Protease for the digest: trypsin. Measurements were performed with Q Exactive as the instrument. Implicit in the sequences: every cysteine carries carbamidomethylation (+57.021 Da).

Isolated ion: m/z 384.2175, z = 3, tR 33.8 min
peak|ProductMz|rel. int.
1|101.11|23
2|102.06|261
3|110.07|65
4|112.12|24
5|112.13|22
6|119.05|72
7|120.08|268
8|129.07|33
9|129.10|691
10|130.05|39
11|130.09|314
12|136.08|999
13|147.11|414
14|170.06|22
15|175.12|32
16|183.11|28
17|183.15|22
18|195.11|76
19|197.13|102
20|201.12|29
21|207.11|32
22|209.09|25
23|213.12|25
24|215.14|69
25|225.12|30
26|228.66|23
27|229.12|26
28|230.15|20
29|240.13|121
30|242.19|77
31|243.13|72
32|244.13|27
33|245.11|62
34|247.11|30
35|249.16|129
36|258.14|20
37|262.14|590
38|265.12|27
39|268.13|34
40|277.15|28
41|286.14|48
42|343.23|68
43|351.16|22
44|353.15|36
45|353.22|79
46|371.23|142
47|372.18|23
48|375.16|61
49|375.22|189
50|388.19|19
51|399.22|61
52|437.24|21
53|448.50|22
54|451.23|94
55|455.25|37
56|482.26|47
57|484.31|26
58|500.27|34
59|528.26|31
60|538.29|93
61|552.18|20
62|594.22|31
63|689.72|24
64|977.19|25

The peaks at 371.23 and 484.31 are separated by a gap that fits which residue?
It works out to 113.08, which fits leucine or isoleucine (L/I) (residue mass 113.08).

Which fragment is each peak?
101.11 is K immonium, 102.06 is E immonium, 129.10 is y1-18, 130.09 is y1-17, 136.08 is Y immonium, 147.11 is y1, 215.14 is EL-28 internal, 225.12 is EL-18 internal, 230.15 is KE-28 internal, 240.13 is KE-18 internal, 242.19 is b2, 243.13 is EL internal, 244.13 is y2-18, 245.11 is y2-17, 258.14 is KE internal, 262.14 is y2, 343.23 is a3, 353.22 is b3-18, 371.23 is b3, 372.18 is ELE internal, 375.22 is y3, 484.31 is b4, 500.27 is KELE internal, 538.29 is y4

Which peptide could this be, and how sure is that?
LKELEYIDK
Probability correct: 99%

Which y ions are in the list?
y1, y2, y3 and y4.